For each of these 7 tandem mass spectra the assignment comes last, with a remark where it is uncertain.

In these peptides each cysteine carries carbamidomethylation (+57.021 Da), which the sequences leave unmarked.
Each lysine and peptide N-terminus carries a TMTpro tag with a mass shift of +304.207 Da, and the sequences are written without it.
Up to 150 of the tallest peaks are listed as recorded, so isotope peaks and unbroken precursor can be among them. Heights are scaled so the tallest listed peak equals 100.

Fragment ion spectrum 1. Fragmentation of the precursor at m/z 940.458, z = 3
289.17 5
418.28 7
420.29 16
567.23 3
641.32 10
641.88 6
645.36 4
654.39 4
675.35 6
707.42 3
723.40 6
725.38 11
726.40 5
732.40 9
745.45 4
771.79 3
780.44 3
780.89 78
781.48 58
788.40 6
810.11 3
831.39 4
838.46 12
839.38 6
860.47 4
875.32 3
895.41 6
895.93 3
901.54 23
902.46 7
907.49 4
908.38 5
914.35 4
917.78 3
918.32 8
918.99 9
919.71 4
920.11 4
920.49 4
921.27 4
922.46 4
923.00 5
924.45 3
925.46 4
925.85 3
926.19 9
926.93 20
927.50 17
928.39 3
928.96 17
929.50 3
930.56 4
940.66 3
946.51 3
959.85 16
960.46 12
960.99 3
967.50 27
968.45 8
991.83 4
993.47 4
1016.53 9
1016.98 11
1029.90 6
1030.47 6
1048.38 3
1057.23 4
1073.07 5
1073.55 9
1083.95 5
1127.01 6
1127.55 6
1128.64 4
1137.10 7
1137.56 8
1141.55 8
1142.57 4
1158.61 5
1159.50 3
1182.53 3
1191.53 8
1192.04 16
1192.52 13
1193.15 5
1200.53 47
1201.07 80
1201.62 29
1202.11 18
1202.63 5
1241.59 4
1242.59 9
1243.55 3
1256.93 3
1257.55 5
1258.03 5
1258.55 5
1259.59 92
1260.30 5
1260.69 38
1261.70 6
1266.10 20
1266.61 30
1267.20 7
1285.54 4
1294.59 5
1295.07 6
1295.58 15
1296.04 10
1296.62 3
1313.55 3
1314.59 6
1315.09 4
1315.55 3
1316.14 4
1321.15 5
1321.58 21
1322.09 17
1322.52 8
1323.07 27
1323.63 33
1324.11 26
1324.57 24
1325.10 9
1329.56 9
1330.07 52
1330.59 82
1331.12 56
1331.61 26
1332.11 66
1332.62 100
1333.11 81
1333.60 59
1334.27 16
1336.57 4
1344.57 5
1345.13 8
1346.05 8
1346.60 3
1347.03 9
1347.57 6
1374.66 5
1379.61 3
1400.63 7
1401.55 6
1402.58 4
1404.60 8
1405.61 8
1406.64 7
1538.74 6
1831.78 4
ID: DFSALESQLQDTQELLQEENR + a sodium ion in place of a proton (+21.982 Da) (site open), probability 90%
Assignments:
- y2, 289.17
- y3, 418.28
- y5, 675.35
- y6, 788.40
- y7, 901.54
- y8, 1030.47
- y9, 1158.61
- y10, 1259.59
- y15^2+, 926.93
- y19^2+, 1127.01
- y20^2+, 1201.07
- b1, 420.29
- b2, 567.23
- b3, 654.39
- b4, 725.38
- b5, 838.46
- b6, 967.50
- b8, 1182.53
- b9, 1295.58
- b11^2+, 780.89
- b14^2+, 959.85
- b15^2+, 1016.98
- b17^2+, 1137.56
- b19^2+, 1266.10
- b20^2+, 1323.63
- y10-NH3, 1242.59
- b18-H2O^2+ or y20-NH3^2+, 1192.52
- b4 isotope, 726.40
- b5 isotope, 839.38
- y7 isotope, 902.46
- b6 isotope, 968.45
- y9 isotope, 1159.50
- y10-NH3 isotope, 1243.55

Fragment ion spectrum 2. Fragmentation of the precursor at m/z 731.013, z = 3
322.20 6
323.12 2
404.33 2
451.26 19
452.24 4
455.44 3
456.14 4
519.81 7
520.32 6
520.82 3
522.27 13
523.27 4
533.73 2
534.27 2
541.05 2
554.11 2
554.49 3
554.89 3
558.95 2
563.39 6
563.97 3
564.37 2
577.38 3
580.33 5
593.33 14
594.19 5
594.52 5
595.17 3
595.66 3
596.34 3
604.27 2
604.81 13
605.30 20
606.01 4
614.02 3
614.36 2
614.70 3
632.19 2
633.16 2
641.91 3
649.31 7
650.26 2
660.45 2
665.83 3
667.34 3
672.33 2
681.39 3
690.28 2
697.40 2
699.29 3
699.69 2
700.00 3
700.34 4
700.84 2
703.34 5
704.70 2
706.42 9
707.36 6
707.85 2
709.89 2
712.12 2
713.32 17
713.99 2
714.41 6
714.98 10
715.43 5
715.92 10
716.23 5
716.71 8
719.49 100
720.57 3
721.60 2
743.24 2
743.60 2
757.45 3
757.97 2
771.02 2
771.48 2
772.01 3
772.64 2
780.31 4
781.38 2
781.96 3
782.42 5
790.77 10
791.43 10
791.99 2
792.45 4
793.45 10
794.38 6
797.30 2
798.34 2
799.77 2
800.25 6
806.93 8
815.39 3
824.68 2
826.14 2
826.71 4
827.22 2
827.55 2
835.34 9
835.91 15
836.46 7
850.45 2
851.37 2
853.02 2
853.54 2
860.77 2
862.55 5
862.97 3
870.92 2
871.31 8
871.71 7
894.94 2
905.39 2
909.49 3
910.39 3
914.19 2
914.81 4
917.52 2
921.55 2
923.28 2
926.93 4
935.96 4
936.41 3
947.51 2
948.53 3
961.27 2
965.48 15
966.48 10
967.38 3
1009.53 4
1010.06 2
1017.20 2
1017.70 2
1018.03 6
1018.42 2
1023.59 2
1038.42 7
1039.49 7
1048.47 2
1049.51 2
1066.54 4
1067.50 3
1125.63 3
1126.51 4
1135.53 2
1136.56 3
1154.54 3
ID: VMNMEESTN[+0.9840]GSLAAEFR, probability 40%
Assignments:
- y2, 322.20
- y3, 451.26
- y4, 522.27
- y5, 593.33
- y6, 706.42
- y7, 793.45
- y9, 965.48
- y10, 1066.54
- b1, 404.33
- b3, 649.31
- b5, 909.49
- b6, 1038.42
- b7, 1125.63
- b13^2+, 835.34
- b8-H2O^2+, 604.81
- y3 isotope, 452.24
- y4 isotope, 523.27
- y5 isotope, 594.19
- b3 isotope, 650.26
- y7 isotope, 794.38
- y9 isotope, 966.48

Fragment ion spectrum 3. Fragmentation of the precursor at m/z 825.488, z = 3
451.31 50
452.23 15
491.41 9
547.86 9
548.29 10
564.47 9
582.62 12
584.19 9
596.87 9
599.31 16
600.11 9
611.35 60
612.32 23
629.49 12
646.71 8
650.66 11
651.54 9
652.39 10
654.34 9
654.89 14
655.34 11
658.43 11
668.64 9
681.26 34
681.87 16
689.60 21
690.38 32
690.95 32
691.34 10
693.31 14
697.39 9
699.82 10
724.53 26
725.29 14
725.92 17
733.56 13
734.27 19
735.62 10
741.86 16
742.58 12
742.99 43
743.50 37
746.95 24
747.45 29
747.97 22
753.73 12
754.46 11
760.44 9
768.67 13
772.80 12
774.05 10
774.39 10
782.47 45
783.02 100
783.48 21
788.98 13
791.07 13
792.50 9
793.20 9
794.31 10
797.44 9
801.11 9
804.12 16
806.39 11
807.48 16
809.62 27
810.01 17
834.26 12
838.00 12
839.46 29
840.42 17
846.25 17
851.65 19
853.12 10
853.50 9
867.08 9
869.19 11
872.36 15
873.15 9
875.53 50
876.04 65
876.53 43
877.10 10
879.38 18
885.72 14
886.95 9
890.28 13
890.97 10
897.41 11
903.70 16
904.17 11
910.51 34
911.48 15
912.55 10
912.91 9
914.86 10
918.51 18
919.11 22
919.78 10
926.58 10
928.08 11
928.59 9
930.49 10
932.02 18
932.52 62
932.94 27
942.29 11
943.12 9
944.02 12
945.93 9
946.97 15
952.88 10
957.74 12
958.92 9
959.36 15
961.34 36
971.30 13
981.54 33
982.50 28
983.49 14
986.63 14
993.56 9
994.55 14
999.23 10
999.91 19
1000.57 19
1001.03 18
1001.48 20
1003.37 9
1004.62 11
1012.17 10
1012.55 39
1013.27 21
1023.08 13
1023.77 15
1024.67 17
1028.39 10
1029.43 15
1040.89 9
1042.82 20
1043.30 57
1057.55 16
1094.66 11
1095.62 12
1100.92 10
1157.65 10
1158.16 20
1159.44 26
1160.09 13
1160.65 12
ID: EKDILTAIAADLCK picked at isotope +1, probability 99%
Assignments:
- y1, 451.31
- y2, 611.35
- y4, 839.46
- y5, 910.51
- b9^2+, 782.47
- b11^2+, 875.53
- b12^2+, 932.52
- b13^2+, 1012.55
- y7^2+ or b4^2+, 547.86
- y10^2+ or b7^2+, 690.38
- y11^2+ or b8^2+, 746.95
- y6 or b3, 981.54
- y7 or b4, 1094.66
- y1 isotope, 452.23
- y2 isotope, 612.32
- y4 isotope, 840.42
- y5 isotope, 911.48

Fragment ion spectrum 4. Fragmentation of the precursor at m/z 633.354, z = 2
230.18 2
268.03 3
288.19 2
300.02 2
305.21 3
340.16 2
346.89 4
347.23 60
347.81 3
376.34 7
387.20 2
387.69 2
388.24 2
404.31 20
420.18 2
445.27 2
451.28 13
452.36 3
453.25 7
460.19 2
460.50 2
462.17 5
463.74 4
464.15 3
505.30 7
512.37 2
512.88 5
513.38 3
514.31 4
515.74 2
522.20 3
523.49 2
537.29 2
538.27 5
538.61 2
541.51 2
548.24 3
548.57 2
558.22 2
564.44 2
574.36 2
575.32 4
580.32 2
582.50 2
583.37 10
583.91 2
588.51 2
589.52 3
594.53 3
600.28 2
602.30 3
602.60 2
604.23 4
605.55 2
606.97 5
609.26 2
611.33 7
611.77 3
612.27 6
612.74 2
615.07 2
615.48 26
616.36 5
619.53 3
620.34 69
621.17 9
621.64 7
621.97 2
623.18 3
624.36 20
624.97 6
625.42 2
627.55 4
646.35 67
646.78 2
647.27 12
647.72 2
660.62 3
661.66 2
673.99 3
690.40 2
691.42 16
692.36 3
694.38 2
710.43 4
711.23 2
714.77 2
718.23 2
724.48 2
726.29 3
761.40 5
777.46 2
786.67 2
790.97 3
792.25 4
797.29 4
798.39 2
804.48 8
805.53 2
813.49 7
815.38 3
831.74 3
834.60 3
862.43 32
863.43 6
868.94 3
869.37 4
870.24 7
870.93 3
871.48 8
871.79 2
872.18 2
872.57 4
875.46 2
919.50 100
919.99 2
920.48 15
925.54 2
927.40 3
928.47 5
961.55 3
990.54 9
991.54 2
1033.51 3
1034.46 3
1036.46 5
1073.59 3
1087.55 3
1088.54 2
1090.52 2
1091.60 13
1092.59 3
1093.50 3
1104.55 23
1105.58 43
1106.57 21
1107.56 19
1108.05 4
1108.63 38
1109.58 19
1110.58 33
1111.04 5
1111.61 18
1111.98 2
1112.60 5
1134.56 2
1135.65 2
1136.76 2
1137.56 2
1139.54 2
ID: VTDALN[+0.9840]ATR, probability 99%
Assignments:
- y3, 347.23
- y4, 462.17
- y5, 575.32
- y6, 646.35
- y7, 761.40
- y8, 862.43
- b1, 404.31
- b2, 505.30
- b3, 620.34
- b4, 691.42
- b5, 804.48
- b6, 919.50
- b7, 990.54
- b8, 1091.60
- b3-H2O, 602.30
- b8-H2O, 1073.59
- a1, 376.34
- precursor-H2O^2+, 624.36
- b3 isotope, 621.17
- b4 isotope, 692.36
- b5 isotope, 805.53
- y8 isotope, 863.43
- b7 isotope, 991.54
- b8 isotope, 1092.59

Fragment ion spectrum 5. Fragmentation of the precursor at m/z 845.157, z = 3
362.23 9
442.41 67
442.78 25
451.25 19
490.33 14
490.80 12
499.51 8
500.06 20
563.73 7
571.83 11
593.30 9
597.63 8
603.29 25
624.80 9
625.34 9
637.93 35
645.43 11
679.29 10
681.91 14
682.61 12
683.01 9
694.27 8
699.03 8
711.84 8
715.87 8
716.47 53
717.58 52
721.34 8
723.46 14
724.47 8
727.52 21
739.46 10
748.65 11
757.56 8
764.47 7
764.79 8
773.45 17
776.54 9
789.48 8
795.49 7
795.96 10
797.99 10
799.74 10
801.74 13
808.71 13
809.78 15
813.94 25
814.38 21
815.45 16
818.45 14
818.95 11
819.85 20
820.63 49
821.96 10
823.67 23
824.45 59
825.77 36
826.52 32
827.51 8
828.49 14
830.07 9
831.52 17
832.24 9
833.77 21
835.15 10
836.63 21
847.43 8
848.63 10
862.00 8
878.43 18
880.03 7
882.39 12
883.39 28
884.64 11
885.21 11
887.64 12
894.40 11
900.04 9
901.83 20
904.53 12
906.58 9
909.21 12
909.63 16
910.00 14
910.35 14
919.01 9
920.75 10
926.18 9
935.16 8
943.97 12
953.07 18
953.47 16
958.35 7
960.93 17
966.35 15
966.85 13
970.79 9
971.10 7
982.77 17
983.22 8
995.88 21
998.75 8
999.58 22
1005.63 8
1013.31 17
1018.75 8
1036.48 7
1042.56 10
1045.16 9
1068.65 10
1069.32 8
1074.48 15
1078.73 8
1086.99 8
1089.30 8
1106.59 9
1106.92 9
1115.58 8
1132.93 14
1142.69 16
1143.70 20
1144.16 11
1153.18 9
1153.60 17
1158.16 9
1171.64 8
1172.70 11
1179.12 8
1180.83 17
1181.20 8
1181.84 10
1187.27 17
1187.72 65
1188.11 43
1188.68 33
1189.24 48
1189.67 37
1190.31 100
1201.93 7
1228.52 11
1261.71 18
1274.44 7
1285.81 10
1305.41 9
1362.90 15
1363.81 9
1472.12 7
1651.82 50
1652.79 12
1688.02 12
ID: GQILMPNIGYGSN[+0.9840]KK, probability 99%
Assignments:
- y1, 451.25
- y2, 883.39
- y2^2+, 442.41
- y3, 998.75
- y5, 1142.69
- y7^2+, 681.91
- y9^2+, 795.49
- y11^2+, 909.63
- b1, 362.23
- b2, 490.33
- b3, 603.29
- b4, 716.47
- b5, 847.43
- b8, 1171.64
- b9, 1228.52
- b13^2+, 825.77
- b11-H2O^2+, 715.87

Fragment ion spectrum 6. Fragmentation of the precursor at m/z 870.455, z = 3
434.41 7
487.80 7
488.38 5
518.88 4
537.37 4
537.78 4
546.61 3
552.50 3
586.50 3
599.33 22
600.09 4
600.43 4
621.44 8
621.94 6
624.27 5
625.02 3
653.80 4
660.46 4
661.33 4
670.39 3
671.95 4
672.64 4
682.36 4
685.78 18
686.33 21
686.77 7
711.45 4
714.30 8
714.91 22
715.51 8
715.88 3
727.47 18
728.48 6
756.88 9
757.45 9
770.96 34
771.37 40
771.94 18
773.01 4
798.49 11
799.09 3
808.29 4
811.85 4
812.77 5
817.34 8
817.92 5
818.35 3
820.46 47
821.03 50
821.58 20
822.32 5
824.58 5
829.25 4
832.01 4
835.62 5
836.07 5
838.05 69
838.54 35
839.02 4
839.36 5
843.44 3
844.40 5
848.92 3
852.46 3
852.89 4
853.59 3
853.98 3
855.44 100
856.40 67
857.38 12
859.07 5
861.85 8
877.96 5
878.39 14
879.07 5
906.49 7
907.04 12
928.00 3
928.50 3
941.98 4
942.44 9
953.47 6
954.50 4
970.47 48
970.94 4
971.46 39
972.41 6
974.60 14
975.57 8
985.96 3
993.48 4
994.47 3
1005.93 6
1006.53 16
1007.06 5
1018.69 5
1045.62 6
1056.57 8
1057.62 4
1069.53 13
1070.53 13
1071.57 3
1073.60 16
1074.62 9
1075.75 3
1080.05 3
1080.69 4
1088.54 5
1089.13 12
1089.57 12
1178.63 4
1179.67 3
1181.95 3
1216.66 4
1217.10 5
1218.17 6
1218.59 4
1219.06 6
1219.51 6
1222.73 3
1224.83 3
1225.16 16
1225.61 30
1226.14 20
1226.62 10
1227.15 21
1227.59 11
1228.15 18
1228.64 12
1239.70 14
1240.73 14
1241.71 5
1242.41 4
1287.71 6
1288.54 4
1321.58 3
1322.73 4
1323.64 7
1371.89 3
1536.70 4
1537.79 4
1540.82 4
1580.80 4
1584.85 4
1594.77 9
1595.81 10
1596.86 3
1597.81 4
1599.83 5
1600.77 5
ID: ESRPAEVPAEGLVN[+0.9840]GAGAPGGGGVR, probability 98%
Assignments:
- y7, 599.33
- y8, 670.39
- y9, 727.47
- y10, 798.49
- y11, 855.44
- y13, 1069.53
- y15, 1239.70
- y18, 1536.70
- y24^2+, 1088.54
- b6, 974.60
- b7, 1073.60
- b9^2+, 621.44
- b10^2+, 686.33
- b12, 1540.82
- b12^2+, 771.37
- b13^2+, 820.46
- b14^2+, 878.39
- b15^2+, 906.49
- b16^2+, 942.44
- b24^2+, 1218.17
- b4-NH3, 757.45
- b7-NH3, 1056.57
- y12 or b17^2+, 970.47
- y9 isotope, 728.48
- y11 isotope, 856.40
- b6 isotope, 975.57
- b7-NH3 isotope, 1057.62
- b7 isotope, 1074.62
- y18 isotope, 1537.79

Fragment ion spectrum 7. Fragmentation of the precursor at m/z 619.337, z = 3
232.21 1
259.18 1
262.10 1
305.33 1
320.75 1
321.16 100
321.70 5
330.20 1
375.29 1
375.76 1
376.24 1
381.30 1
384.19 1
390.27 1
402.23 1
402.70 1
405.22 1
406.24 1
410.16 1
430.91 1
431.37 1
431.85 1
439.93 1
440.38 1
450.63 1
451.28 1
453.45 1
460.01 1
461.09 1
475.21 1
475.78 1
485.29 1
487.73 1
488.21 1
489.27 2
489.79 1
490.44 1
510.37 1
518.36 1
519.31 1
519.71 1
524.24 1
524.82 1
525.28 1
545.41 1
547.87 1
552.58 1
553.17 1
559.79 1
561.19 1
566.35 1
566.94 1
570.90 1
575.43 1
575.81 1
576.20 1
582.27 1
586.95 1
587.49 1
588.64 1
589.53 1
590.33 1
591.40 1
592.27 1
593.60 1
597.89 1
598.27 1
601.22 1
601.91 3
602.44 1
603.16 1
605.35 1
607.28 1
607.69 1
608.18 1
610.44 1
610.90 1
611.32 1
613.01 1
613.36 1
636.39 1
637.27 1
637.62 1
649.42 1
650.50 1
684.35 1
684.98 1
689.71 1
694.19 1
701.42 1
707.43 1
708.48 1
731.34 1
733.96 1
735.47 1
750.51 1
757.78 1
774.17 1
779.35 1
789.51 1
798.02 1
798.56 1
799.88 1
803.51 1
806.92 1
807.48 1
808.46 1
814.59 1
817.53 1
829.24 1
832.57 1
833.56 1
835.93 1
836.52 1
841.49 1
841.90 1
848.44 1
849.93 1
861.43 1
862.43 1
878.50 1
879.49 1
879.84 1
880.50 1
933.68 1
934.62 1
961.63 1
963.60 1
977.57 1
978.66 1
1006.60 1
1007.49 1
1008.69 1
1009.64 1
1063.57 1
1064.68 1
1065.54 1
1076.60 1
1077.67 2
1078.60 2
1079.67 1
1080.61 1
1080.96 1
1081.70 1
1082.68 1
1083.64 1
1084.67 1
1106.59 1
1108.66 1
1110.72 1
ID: LTACQVATAFNLSR, probability 60%
Assignments:
- b9-H2O^2+, 601.91

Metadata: The sample is from Homo sapiens. The study examines changes in RNA-binding proteins in malignant pleural mesothelioma using orthogonal organic phase separation (OOPS). Interfaces (RNA-bound proteins) and inputs (total proteome) of three patient-derived mesothelioma cell lines and healthy primary control cells grown under standard conditions were TMT-multiplexed and analysed, with each deposited result covering all cell lines. Sample details: material: cultured cells; mixed conditions: mesothelioma patient-derived cell lines 7T, 8T, 13T and healthy primary control cells. Peptides were produced with trypsin as the protease. Spectra were acquired by CID fragmentation; the instrument was Orbitrap Fusion Lumos. Fragment masses are of low resolution, good to about 0.5 m/z.